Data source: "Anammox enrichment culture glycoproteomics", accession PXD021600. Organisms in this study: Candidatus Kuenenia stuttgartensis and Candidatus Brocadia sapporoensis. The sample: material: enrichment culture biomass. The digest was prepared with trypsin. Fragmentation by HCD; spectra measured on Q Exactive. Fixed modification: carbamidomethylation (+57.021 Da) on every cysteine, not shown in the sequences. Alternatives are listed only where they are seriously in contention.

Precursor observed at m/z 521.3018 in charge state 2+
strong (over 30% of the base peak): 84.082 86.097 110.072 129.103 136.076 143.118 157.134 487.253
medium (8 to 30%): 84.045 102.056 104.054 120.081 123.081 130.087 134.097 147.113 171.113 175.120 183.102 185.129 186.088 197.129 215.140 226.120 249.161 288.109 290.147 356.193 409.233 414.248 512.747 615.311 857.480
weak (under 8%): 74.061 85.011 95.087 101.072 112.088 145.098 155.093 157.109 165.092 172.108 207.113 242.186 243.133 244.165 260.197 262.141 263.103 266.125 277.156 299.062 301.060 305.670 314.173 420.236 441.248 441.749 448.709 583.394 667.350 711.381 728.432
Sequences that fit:
  ALELKPQDK (prob. 0.98)
Formula: C46H80N12O15
Monoisotopic mass: 1040.5866 Da
Share of listed intensity explained: 40%
Bond coverage: 5 of 8
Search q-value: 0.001
Taxon: Kuenenia stuttgartiensis
Residues whose order the peaks leave open: A1-L2, L4-K5, P6-Q7
Labelled peaks: 84.045: immonium E-18, 84.082: immonium K-17, 86.097: immonium L/I, 101.072: immonium Q, 102.056: immonium E, 129.103: y1-18, 130.087: y1-17, 147.113: y1, 157.134: a2, 185.129: b2, 262.141: y2, 314.173: b3, 420.236: y7-18^2+, 487.253: y4, 728.432: y6, 857.480: y7